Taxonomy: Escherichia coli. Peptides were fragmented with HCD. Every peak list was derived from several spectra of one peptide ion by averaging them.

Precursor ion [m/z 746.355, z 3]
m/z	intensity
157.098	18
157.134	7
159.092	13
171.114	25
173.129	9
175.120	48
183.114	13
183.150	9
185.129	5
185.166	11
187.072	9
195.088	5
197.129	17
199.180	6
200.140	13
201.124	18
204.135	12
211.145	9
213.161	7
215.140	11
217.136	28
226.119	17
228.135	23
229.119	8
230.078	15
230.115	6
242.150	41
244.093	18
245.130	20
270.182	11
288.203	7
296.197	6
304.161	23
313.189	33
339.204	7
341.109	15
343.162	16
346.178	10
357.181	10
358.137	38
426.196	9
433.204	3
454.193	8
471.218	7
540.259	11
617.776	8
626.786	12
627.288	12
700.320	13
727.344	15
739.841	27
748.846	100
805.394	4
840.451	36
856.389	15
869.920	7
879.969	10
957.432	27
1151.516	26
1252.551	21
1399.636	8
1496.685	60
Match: GVIN[+0.9840]DAGIPFTGHTEFFEER
P(correct): 99%
Also possible: none
Protein match: 4-hydroxythreonine-4-phosphate dehydrogenase (pdxA, P19624) | Protein positions: 124-143 | Species: Escherichia coli | Residues the ladder does not order: G1-V2, N4-G7, G12-H13
Ion assignments:
b2 157.098
int(GI) 171.114
y1 175.120
int(IP-CO) 183.150
int(VI-CO) 185.166
int(DA) 187.072
int(GH) 195.088
int(IN[+0.9840]-CO) 201.124
int(IP) 211.145
int(VI) 213.161
int(PF-CO) 217.136
int(IN[+0.9840]) 229.119
int(AGI) 242.150
int(DAG) 244.093
int(PF) 245.130
b3 270.182
y2 304.161
int(AGIP) 339.204
int(PFT) 346.178
int(DAGI) 357.181
y3 433.204
int(PFTGH) 540.259
y10-H2O++ 617.776
y10++ 626.786
y10++ iso1 627.288
y11++ 700.320
y5 727.344
y12-H2O++ 739.841
y12++ 748.846
y13++ 805.394
y6 856.389
y7 957.432
y9 1151.516
y10 1252.551
y11 1399.636
y12 1496.685